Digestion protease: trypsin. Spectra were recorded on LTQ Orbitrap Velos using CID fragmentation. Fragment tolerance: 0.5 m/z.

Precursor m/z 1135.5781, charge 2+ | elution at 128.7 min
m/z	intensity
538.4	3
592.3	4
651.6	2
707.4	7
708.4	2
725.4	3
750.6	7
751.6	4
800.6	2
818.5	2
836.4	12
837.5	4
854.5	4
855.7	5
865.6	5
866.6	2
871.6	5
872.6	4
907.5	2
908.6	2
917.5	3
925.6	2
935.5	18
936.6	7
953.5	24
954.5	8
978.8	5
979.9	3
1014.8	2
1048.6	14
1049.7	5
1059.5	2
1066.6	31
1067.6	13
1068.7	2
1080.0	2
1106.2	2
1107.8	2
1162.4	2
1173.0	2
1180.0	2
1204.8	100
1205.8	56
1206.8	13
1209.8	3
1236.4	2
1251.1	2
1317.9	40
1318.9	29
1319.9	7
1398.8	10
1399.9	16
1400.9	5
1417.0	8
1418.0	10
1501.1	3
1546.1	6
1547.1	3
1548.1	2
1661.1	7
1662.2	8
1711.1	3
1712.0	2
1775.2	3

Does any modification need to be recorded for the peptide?
Negative.

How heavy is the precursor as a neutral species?
Computed: 2269.142 Da. Method: (m/z − 1.00728) × 2.

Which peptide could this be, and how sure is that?
EHTELDEVLPELDVLYVTR
Est. probability: 99%

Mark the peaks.
538.4 is y4; 592.3 is b5-H2O; 651.6 is y5; 707.4 is b6-H2O; 725.4 is b6; 750.6 is y6; 751.6 is y6 M+1; 836.4 is b7-H2O; 854.5 is b7; 865.6 is y7; 866.6 is y7 M+1; 925.6 is a8; 935.5 is b8-H2O; 936.6 is b8-H2O M+1; 953.5 is b8; 954.5 is b8 M+1; 978.8 is y8; 979.9 is y8 M+1; 1048.6 is b9-H2O; 1049.7 is b9-H2O M+1; 1066.6 is b9; 1067.6 is b9 M+1; 1107.8 is y9; 1204.8 is y10; 1205.8 is y10 M+1; 1317.9 is y11; 1318.9 is y11 M+1; 1399.9 is y12-NH3; 1400.9 is y12-NH3 M+1; 1417.0 is y12; 1546.1 is y13; 1547.1 is y13 M+1; 1661.1 is y14; 1662.2 is y14 M+1

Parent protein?
Aspartate carbamoyltransferase (pyrB, A0A558G866), residues 206 to 224.